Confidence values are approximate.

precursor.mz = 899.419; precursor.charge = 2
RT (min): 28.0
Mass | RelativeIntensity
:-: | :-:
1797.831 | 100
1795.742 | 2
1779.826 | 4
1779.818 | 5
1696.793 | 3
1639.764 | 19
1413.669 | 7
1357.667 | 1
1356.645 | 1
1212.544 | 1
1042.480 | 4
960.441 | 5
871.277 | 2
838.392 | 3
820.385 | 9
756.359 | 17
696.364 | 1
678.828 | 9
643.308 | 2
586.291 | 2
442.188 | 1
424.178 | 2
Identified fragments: y5 586.291, y6 643.308, y7 756.359, y9 960.441, y13 1356.645, y13++ 678.828, y14 1413.669, y16 1639.764, y16++ 820.385, y17 1696.793, b5 442.188, b9 838.392, b11 1042.480, b13 1212.544, b5-H2O 424.178, prec 1797.831
Ranking: {"TGPEGP[Oxidation]P[Oxidation]GLGFP[Oxidation]GP[Oxidation]P[Oxidation]GQR": "40%", "anything else": "60%"}
Observed mass: 1796.823 Da

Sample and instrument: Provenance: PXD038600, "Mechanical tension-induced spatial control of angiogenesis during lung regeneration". Species sampled: Mus musculus. The sample: strain: C57BL/6; material: lung; extract: extracellular matrix. Protease: trypsin. Instrument = Q Exactive HF.